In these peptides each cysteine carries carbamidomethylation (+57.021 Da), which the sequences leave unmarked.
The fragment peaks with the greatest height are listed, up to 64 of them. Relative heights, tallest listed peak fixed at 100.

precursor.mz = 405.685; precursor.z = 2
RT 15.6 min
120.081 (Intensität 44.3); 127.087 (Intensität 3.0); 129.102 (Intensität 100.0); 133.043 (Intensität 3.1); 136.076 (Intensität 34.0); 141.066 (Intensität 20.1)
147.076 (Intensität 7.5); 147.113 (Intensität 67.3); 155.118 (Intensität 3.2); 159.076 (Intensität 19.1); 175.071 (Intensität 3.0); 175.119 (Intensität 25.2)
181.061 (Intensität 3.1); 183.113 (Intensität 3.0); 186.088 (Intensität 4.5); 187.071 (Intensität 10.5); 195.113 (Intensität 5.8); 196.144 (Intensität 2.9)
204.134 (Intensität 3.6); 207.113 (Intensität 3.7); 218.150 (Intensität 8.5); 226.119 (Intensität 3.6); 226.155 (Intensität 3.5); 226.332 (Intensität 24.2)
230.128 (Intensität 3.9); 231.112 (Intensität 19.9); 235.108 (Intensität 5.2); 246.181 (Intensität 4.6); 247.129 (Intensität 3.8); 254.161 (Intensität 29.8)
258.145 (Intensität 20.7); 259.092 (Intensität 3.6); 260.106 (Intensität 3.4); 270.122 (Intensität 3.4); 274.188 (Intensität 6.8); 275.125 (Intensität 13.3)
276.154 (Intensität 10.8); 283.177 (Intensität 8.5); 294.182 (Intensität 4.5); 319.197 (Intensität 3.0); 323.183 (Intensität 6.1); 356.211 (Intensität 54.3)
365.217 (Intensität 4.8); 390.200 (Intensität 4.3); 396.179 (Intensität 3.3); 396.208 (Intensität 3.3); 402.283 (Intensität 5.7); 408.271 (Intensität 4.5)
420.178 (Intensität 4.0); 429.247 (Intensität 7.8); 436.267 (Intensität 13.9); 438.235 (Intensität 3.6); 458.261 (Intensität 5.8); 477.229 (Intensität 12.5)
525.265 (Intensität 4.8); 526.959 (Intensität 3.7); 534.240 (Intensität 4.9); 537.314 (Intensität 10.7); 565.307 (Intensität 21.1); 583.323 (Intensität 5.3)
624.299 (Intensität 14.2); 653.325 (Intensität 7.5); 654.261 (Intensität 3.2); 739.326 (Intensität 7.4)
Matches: {"ADFSNEK": 0.99}
Modified residues: none
Chemical formula: C34H51N9O14
Share of listed intensity explained: 40%
Bonds covered: 6 of 6
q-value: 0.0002
Species: Rattus norvegicus
Observed mass: 809.355 Da
Fragment annotation:
147.113 → y1
276.154 → y2
390.200 → y3
477.229 → y4
624.299 → y5
739.326 → y6
187.071 → b2
129.102 → y1-18
258.145 → y2-18
159.076 → a2
120.081 → Imm-F

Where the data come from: Source species: Rattus norvegicus. Sample conditions: strain: Brown Norway; material: visual cortex. Enzyme used for proteolysis: trypsin. The data come from Orbitrap Exploris 480.